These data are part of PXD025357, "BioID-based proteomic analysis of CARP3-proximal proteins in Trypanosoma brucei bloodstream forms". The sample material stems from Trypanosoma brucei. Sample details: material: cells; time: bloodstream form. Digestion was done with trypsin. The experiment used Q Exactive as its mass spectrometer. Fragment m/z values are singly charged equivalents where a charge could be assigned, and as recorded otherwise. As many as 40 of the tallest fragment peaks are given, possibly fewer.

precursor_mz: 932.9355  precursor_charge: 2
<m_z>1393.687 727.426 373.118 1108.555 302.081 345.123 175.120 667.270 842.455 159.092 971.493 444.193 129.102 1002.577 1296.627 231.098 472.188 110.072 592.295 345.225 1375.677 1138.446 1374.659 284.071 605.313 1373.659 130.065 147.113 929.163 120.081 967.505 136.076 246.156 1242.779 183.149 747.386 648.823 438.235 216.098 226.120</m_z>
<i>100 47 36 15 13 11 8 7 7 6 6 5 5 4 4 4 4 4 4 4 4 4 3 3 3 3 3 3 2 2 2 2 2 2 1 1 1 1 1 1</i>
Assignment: C[Pyro-carbamidomethyl]TGAVPSTHEDPWVVAR
Confidence: 70%
Peak labels: y1 175.120, y2 246.156, y3 345.225, y6 727.426, y7 842.455, y8 971.493, y9 1108.555, y10++ 605.313, y11 1296.627, y11++ 648.823, y12 1393.687, b3 302.081, b4 373.118, b5 472.188, b11 1138.446, y12-H2O 1375.677, b3-H2O 284.071, a4 345.123, a5 444.193, int(PSTHED) 667.270, immonium H 110.072, immonium W 159.092